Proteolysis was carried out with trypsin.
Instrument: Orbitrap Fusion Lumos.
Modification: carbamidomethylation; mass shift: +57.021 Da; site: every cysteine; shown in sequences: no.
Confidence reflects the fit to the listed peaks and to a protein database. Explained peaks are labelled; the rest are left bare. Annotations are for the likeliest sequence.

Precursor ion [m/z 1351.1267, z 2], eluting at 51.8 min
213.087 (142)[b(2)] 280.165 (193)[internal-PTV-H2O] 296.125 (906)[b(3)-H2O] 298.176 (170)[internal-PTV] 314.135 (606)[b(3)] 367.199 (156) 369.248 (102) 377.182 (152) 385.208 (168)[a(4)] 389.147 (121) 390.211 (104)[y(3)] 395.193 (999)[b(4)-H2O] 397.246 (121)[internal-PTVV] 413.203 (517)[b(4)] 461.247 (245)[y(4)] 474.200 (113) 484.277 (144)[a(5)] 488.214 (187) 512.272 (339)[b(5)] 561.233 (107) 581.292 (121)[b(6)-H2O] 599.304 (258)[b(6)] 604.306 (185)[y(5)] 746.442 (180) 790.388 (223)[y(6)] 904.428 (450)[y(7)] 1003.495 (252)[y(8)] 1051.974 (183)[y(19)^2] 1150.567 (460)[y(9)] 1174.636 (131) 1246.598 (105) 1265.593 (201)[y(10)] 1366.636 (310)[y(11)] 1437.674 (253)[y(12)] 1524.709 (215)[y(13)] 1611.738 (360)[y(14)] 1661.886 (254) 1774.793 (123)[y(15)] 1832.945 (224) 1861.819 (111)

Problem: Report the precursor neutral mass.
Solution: It comes to 2700.239 Da, via (m/z − 1.00728) × 2.

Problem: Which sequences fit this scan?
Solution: DPTVVSPGSSYSSATDFVNWE(+14.02)ATNR
Probability correct: 0.90
Alternatives: -

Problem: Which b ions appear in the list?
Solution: b2, b3, b4, b5 and b6.